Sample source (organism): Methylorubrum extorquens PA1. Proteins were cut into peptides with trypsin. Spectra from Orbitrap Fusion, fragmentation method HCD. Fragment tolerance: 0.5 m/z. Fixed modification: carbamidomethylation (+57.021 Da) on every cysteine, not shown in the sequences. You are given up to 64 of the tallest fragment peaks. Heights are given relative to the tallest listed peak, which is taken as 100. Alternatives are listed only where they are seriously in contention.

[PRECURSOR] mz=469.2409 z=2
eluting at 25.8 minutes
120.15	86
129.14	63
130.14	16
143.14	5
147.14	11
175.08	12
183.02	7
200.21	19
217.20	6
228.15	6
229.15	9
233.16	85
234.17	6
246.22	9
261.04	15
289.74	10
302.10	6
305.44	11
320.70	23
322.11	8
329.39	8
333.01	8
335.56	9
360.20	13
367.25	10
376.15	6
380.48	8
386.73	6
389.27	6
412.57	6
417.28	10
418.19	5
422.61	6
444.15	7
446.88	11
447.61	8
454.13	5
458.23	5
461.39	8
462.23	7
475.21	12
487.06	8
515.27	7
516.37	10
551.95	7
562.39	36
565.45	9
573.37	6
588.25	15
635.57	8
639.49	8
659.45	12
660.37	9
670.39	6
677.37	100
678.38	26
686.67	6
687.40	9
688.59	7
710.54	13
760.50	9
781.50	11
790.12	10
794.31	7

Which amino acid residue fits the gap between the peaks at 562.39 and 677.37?
For a gap of 114.98, the match is aspartate (D), with residue mass 115.03.

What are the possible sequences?
FLDTTGQR
Match confidence: 99%

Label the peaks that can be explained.
y1 at 175.08 | a2 at 233.16 | b2 at 261.04 | y3 at 360.20 | b3 at 376.15 | y4-17 at 444.15 | y5 at 562.39 | y6 at 677.37 | y6 iso1 at 678.38

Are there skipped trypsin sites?
Zero missed sites.

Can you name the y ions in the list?
y1, y3, y5 and y6.

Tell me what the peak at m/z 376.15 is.
m/z 376.15 is identified as b3, representing the first 3 residues (FLD), charge 1+.

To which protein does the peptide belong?
ABC transporter permease (BK022_10795, A0A1S1P7L9), residues 121 to 128; the same sequence is also encoded elsewhere (other genes: 1).